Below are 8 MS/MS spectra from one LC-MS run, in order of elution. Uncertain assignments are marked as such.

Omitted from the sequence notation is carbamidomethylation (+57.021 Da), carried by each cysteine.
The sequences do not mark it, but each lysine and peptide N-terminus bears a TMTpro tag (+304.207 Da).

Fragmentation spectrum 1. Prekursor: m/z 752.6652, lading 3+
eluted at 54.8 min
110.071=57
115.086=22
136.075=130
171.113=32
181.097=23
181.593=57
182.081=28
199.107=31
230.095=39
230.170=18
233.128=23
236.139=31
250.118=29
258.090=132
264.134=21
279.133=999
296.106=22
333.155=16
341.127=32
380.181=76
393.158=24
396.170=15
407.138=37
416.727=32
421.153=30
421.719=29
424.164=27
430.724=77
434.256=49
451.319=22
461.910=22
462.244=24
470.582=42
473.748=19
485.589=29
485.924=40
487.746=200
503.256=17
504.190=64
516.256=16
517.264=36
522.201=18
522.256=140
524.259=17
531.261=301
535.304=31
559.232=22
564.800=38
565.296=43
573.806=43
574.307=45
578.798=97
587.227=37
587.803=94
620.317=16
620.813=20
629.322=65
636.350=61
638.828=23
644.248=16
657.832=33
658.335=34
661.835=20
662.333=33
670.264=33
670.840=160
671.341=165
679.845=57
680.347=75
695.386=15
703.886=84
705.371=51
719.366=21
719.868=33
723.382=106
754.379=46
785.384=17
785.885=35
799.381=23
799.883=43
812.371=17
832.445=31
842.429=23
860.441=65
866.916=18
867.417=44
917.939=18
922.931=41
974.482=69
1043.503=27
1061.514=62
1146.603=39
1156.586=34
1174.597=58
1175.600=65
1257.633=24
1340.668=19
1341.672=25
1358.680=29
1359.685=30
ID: ETTSHNSLT(ph)TPCYTPY (likely) / ETTSHNSLTT(ph)PCYTPY (long shot)
Fragment assignments (best match): 110.07 immonium H, 136.08 immonium Y, 171.11 TP-CO internal, 181.10 TP-H2O internal, 182.08 y1, 199.11 TP internal, 230.10 PC-CO internal, 258.09 PC internal, 279.13 y2, 380.18 y3, 421.15 PCY internal, 421.72 b5-H2O++, 430.72 b5++, 434.26 b1, 487.75 b6++, 522.20 TPCY internal, 522.26 b7-H2O++, 531.26 b7++, 535.30 b2, 578.80 b8-H2O++, 587.80 b8++, 629.32 b9-H3PO4++, 636.35 b3, 679.85 b10-H3PO4++, 680.35 b10-H3PO4++ M+1, 695.39 a4, 705.37 b4-H2O, 723.38 b4, 832.45 a5, 842.43 b5-H2O, 860.44 b5, 974.48 b6, 1043.50 b7-H2O, 1061.51 b7, 1146.60 a8, 1156.59 b8-H2O, 1174.60 b8, 1175.60 b8 M+1, 1257.63 b9-H3PO4, 1358.68 b10-H3PO4, 1359.69 b10-H3PO4 M+1

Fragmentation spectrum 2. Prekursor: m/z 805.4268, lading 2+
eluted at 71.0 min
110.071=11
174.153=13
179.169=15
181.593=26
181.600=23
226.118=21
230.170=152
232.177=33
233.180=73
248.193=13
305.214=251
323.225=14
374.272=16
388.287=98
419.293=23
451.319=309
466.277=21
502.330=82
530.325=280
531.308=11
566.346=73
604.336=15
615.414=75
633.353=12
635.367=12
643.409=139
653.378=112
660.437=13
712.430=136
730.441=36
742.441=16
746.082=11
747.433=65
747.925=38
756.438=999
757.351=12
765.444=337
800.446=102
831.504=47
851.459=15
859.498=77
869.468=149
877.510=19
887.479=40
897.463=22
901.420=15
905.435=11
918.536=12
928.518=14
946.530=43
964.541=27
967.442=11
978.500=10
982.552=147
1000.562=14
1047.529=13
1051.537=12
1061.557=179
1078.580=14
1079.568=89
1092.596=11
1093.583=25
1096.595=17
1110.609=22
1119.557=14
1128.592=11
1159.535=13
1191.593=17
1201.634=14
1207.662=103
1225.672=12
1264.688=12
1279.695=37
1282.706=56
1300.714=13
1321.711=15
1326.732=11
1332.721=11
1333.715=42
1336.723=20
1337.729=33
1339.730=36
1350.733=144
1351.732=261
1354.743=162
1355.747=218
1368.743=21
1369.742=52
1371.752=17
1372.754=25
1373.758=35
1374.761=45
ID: PQLS(ph)FSDK (very likely)
Precursor error: -1.2 ppm
Explained intensity: 52%
Order not shown by the fragments: P1-Q2
Fragment assignments: 305.21 tag ion, 374.27 a1, 451.32 y1, 502.33 a2, 530.33 b2, 566.35 y2, 615.41 a3, 635.37 y3-H2O, 643.41 b3, 653.38 y3, 712.43 b4-H3PO4, 756.44 prec-H3PO4++, 800.45 y4, 859.50 b5-H3PO4, 869.47 y5-H3PO4, 946.53 b6-H3PO4, 967.44 y5, 982.55 y6-H3PO4, 1061.56 b7-H3PO4, 1110.61 y7-H3PO4, 1159.54 b7

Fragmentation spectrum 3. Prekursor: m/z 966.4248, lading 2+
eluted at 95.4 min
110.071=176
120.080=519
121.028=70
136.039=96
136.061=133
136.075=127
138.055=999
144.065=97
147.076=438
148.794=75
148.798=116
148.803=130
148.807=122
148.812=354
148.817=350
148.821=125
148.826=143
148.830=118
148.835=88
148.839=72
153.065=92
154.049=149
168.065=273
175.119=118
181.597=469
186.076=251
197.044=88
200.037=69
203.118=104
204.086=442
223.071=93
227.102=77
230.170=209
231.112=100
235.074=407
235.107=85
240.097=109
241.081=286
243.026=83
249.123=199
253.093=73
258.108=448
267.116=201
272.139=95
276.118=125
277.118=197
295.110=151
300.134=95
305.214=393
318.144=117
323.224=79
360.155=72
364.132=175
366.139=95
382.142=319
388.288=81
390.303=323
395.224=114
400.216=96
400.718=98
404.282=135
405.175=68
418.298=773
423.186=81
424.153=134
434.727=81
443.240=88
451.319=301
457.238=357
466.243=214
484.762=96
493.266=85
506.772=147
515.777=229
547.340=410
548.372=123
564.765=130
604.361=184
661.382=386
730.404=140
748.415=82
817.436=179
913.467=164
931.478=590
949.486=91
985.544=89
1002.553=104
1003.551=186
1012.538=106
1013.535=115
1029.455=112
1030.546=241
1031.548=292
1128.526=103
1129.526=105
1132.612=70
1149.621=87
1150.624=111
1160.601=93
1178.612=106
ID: IEGGSS(ph)NVFSM(ox)FEQ (very likely) / IEGGS(ph)SNVFSM(ox)FEQ (long shot)
Precursor error: +0.3 ppm
Explained intensity: 36%
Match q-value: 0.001
Order not shown by the fragments: S6-N7, F9-M11
Fragment assignments (best match): 120.08 immonium F, 147.08 y1, 258.11 y2-H2O, 276.12 y2, 305.21 tag ion, 364.13 FSM(ox)-H2O internal, 382.14 FSM(ox) internal, 390.30 a1, 405.18 y3-H2O, 418.30 b1, 423.19 y3, 424.15 M(ox)FE internal, 547.34 b2, 604.36 b3, 661.38 b4, 730.40 b5-H2O, 748.42 b5, 817.44 b6-H3PO4, 931.48 b7-H3PO4, 1029.46 b7, 1030.55 b8-H3PO4, 1031.55 b8-H3PO4 M+1, 1128.53 b8, 1129.53 b8 M+1

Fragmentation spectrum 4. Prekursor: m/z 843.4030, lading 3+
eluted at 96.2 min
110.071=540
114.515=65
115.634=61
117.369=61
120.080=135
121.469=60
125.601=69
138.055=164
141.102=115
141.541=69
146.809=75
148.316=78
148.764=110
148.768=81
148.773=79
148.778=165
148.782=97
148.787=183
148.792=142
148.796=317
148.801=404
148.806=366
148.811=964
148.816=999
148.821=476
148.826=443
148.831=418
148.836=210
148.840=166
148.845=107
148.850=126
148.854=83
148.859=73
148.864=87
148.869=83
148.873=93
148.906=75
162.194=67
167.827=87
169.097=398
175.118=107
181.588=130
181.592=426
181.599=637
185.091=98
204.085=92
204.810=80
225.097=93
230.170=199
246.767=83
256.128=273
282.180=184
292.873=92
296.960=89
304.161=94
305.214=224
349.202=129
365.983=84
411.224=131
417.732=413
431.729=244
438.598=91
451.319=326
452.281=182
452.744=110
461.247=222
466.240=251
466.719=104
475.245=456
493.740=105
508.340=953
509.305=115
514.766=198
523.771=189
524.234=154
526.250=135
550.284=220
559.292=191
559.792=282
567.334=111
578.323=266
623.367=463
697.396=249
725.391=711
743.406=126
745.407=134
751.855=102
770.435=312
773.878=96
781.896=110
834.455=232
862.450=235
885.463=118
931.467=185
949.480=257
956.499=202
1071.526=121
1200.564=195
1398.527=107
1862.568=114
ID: FGS(ph)FHSPALEDADFDGK (very likely) / FGSFHS(ph)PALEDADFDGK (long shot)
Precursor error: -1.8 ppm
Explained intensity: 35%
Order not shown by the fragments: S3-S6, P7-L9
Fragment assignments (best match): 110.07 immonium H, 120.08 immonium F, 256.13 SPA internal, 282.18 PAL internal, 305.21 tag ion, 411.22 PALE internal, 431.73 b5-H3PO4++, 451.32 y1, 452.28 b1, 475.25 b6-H3PO4++, 508.34 y2, 509.31 b2, 523.77 b7-H3PO4++, 524.23 b6++, 526.25 PALED internal, 559.29 b8-H3PO4++, 578.32 b3-H3PO4, 623.37 y3, 725.39 b4-H3PO4, 770.44 y4, 862.45 b5-H3PO4, 885.46 y5, 949.48 b6-H3PO4, 956.50 y6, 1071.53 y7, 1200.56 y8

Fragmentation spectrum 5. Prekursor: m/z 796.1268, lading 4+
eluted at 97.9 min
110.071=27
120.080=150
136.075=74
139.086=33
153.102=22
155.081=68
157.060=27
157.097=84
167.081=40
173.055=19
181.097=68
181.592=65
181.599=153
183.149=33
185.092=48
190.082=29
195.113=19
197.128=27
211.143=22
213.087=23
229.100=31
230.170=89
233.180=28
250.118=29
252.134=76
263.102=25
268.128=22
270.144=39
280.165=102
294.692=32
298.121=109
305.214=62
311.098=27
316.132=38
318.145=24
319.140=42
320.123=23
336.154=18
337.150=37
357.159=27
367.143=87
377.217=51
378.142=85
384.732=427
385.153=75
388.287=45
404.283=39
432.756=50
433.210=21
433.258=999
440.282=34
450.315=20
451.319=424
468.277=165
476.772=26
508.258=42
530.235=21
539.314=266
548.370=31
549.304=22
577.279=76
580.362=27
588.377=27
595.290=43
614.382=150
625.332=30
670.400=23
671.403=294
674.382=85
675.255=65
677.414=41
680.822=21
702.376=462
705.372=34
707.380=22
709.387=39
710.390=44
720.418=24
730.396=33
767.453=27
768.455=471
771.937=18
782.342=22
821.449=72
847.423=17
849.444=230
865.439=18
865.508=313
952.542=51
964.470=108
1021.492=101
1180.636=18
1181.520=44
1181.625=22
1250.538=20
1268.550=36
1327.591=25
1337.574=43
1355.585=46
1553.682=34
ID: YAYFN(deam)GCSSPT(ph)APLSPMSPPGYK (very likely)
Precursor error: -1.7 ppm
Explained intensity: 73%
Order not shown by the fragments: P10-S15, P16-M17
Fragment assignments: 120.08 immonium F, 136.08 immonium Y, 155.08 PG internal, 157.10 SP-CO internal, 167.08 SP-H2O internal, 173.06 N(deam)G internal, 183.15 PL-CO internal, 185.09 SP internal, 195.11 PP internal, 211.14 PL internal, 229.10 PM internal, 252.13 PPG internal, 263.10 FN(deam) internal, 298.12 SPM-H2O internal, 305.21 tag ion, 316.13 SPM internal, 318.15 PGY internal, 320.12 FN(deam)G internal, 384.73 y4++, 433.26 y5++, 440.28 a1, 451.32 y1, 468.28 b1, 476.77 y6++, 539.31 b2, 614.38 y2, 625.33 y9-H2O++, 671.40 y3, 674.38 a3, 702.38 b3, 730.40 y11-H2O++, 768.46 y4, 821.45 a4, 849.44 b4, 865.51 y5, 952.54 y6, 964.47 b5, 1021.49 b6, 1180.64 y8, 1181.52 b7, 1250.54 b8-H2O, 1268.55 b8, 1327.59 a9, 1337.57 b9-H2O, 1355.59 b9

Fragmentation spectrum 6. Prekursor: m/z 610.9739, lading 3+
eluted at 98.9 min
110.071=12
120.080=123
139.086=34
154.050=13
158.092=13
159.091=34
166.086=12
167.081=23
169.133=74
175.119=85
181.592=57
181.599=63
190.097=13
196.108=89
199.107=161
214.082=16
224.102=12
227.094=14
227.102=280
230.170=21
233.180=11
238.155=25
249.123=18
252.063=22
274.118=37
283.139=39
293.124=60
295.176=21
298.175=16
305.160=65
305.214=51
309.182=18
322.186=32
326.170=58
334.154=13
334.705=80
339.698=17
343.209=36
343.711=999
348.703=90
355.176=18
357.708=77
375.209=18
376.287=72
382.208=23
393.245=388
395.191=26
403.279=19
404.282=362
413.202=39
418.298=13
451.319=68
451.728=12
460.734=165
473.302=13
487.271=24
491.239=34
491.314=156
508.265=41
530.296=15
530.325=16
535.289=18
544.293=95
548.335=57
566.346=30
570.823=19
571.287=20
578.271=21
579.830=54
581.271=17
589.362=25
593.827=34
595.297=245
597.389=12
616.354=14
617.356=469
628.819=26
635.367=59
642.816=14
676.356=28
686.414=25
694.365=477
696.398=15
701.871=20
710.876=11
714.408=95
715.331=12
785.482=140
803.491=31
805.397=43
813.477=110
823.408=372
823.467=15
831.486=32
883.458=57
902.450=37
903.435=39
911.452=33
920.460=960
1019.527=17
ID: VSGS(ph)PVPEVSWFR (near certain)
Precursor error: -2.1 ppm
Explained intensity: 60%
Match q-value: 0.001
Order not shown by the fragments: none
Fragment assignments: 120.08 immonium F, 158.09 y1-NH3, 159.09 immonium W, 175.12 y1, 199.11 PE-CO internal, 227.10 PE internal, 274.12 SW internal, 305.16 y2-NH3, 305.21 tag ion, 322.19 y2, 326.17 VPE internal, 334.15 WF internal, 376.29 a1, 404.28 b1, 413.20 PEVS internal, 451.73 y7-H2O++, 460.73 y7++, 473.30 b2-H2O, 491.24 y3-NH3, 491.31 b2, 508.27 y3, 530.33 b3-H2O, 548.34 b3, 578.27 y4-NH3, 595.30 y4, 617.36 b4-H3PO4, 676.36 y5-H2O, 694.37 y5, 714.41 b5-H3PO4, 715.33 b4, 805.40 y6-H2O, 813.48 b6-H3PO4, 823.41 y6, 883.46 a6, 902.45 y7-H2O, 903.44 y7-NH3, 911.45 b6, 920.46 y7, 1019.53 y8

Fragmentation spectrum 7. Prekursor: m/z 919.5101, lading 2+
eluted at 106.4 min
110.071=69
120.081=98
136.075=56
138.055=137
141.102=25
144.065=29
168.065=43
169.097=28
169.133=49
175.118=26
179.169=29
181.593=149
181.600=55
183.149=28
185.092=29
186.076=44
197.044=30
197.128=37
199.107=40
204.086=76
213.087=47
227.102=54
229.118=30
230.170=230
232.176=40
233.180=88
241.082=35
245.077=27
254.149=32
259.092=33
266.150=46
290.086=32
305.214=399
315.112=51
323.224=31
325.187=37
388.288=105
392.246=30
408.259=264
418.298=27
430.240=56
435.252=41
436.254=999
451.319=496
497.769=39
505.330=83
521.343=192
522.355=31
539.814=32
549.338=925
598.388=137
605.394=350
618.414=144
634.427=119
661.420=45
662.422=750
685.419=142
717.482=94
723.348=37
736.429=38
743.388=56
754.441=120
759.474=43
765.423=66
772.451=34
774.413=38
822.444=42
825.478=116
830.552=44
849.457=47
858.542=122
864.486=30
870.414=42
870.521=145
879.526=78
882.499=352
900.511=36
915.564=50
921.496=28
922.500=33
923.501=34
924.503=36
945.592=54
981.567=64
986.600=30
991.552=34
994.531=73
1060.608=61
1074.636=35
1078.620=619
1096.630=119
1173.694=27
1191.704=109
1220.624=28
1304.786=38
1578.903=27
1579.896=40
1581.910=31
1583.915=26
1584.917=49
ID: MILPVGAS(ph)SFK (near certain)
Precursor error: -0.7 ppm
Explained intensity: 62%
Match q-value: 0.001
Order not shown by the fragments: none
Fragment assignments: 120.08 immonium F, 169.13 PV-CO internal, 197.13 PV internal, 254.15 PVG internal, 305.21 tag ion, 325.19 PVGA internal, 408.26 a1, 436.25 b1, 451.32 y1, 521.34 a2, 539.81 y8-H3PO4++, 549.34 b2, 598.39 y2, 634.43 a3, 662.42 b3, 685.42 y3, 754.44 y4-H3PO4, 759.47 b4, 825.48 y5-H3PO4, 830.55 a5, 858.54 b5, 870.52 prec-H3PO4++, 882.50 y6-H3PO4, 915.56 b6, 981.57 y7-H3PO4, 986.60 b7, 1078.62 y8-H3PO4, 1191.70 y9-H3PO4, 1304.79 y10-H3PO4

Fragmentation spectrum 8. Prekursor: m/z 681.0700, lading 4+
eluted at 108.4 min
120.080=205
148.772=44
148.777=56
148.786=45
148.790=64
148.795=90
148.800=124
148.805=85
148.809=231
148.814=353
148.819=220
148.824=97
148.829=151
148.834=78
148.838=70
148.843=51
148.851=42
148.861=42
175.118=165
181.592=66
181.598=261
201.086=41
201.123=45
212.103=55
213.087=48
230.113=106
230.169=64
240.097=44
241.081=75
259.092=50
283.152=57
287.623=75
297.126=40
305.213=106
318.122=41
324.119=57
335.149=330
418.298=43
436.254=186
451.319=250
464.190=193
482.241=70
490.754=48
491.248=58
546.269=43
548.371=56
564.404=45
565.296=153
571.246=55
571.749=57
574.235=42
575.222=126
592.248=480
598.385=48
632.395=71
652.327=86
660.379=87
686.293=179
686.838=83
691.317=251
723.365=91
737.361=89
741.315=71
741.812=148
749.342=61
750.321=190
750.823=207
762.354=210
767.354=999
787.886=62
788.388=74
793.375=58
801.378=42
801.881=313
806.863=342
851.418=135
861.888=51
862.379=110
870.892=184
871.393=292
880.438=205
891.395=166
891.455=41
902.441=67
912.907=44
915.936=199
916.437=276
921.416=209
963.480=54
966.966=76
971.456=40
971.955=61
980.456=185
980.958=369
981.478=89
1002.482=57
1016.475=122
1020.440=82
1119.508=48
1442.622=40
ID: MESDLTQLQTEVEEAVQECR plus a sodium ion in place of a proton (+21.982 Da), site not determined (very likely)
Fragment assignments: 175.12 y1, 201.09 EA internal, 212.10 TQ-H2O internal, 230.11 TQ internal, 241.08 EE-H2O internal, 259.09 EE internal, 287.62 y4-H2O++, 305.21 tag ion, 318.12 y2-NH3, 335.15 y2, 436.25 b1, 464.19 y3, 565.30 b2, 574.24 y4-H2O, 575.22 y4-NH3, 592.25 y4, 652.33 b3, 686.29 y11++, 691.32 y5, 741.32 y12-H2O++, 741.81 y12-NH3++, 749.34 b4-H2O, 750.32 y12++, 750.82 y12++ M+1, 762.35 y6, 767.35 b4, 806.86 y13++, 861.89 y14-H2O++, 862.38 y14-NH3++, 870.89 y14++, 871.39 y14++ M+1, 880.44 b5, 891.40 y7, 912.91 y15-NH3++, 921.42 y15++, 963.48 b6-H2O, 981.48 b6, 1020.44 y8, 1119.51 y9

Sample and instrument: This one is from Mus musculus. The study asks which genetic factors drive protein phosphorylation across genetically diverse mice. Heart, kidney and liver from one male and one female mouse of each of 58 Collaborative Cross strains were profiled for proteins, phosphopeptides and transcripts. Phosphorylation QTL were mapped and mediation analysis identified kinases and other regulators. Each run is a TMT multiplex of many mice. The sample: strain: Collaborative Cross strains (mixed in multiplex); material: heart; treatment: fasted 6 hours; extract: Fe-NTA phosphopeptide enrichment; multiplexed samples: male and female mice of 58 Collaborative Cross strains plus pooled reference. Proteins were subjected to digestion with trypsin. Ions fragmented via HCD.